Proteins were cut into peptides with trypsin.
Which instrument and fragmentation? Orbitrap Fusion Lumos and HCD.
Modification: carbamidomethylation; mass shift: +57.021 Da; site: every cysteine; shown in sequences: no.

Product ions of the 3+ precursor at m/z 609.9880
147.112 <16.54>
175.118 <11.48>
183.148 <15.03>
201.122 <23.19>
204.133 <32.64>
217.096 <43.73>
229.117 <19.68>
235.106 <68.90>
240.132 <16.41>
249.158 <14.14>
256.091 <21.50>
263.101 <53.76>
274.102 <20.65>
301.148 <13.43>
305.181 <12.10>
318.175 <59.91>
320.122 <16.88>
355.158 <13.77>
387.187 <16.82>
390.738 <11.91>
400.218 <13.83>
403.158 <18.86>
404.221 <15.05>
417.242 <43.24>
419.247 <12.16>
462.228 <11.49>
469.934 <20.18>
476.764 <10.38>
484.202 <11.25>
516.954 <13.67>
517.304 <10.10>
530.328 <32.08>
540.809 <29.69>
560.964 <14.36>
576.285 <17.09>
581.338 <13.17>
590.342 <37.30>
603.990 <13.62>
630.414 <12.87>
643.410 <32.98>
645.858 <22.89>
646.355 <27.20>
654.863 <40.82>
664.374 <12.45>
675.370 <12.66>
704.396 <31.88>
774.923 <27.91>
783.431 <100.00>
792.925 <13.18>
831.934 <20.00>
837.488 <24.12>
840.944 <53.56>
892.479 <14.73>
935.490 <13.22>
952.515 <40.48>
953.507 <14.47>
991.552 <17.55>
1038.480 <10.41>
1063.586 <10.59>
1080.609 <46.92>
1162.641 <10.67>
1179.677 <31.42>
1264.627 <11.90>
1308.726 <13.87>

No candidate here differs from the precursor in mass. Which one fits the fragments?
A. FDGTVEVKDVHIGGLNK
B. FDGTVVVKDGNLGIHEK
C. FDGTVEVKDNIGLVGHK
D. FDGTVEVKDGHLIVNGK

D, sequence FDGTVEVKDGHLIVNGK. How many b and y ions match? 16 for A, 8 for B, 16 for C and 22 for D.

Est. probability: 99%
Ions assigned: y1 (147.112), TV internal (201.122), y2 (204.133), VE internal (229.117), a2 (235.106), DGT-H2O internal (256.091), b2 (263.101), DGT internal (274.102), y3-NH3 (301.148), y3 (318.175), b3 (320.122), GTVE internal (387.187), y7(2+) (390.738), y4-NH3 (400.218), b4-H2O (403.158), y4 (417.242), y8(2+) (419.247), y9(2+) (476.764), y5 (530.328), y10(2+) (540.809), y16(3+) (560.964), y11-H2O(2+) (581.338), y11(2+) (590.342), precursor-H2O(3+) (603.990), y6 (643.410), y12-H2O(2+) (645.858), y12-NH3(2+) (646.355), y12(2+) (654.863), y13(2+) (704.396), y15-NH3(2+) (774.923), y15(2+) (783.431), y16-H2O(2+) (831.934), y8 (837.488), y16(2+) (840.944), y9-NH3 (935.490), y9 (952.515), y10-NH3 (1063.586), y10 (1080.609), y11-NH3 (1162.641), y11 (1179.677), y12 (1308.726)